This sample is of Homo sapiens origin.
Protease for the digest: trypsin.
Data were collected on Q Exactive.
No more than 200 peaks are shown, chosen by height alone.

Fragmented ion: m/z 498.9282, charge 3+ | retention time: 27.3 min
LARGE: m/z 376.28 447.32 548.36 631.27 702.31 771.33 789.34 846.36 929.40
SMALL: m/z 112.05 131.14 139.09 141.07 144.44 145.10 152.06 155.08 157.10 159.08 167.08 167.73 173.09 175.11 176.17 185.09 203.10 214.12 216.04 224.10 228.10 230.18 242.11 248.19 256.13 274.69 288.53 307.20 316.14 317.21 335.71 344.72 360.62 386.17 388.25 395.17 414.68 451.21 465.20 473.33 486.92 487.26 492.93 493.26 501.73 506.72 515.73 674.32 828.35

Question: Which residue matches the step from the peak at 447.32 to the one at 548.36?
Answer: The observed gap, 101.04, agrees with the residue mass of threonine (T), 101.05.

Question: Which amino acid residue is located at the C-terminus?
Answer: K = lysine.

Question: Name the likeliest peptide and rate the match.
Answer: {"(tmt)-SAY(ph)ASGTTAK(tmt)": "secure"}

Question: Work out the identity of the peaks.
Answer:
131.14 → reporter ion
141.07 → int AS-H2O
145.10 → int TA-CO
155.08 → int TA-H2O
159.08 → int AS
173.09 → int TA
175.11 → int TT-CO
185.09 → int TT-H2O
203.10 → int TT
216.04 → Y(ph) immonium
274.69 → y3^2+
317.21 → b1
344.72 → y5-H2O^2+
376.28 → y1
388.25 → b2
447.32 → y2
492.93 → parent-H2O^3+
493.26 → parent-H2O^3+ iso1
548.36 → y3
631.27 → b3
674.32 → a4
702.31 → b4
771.33 → b5-H2O
789.34 → b5
828.35 → b6-H2O
846.36 → b6
929.40 → b7-H2O

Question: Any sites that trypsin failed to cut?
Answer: Zero missed sites.

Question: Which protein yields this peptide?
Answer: Afadin (AFDN, P55196), residues 1187 to 1196.

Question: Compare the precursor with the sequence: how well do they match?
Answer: m/z (calc) = 498.9250; error = +6.3 ppm.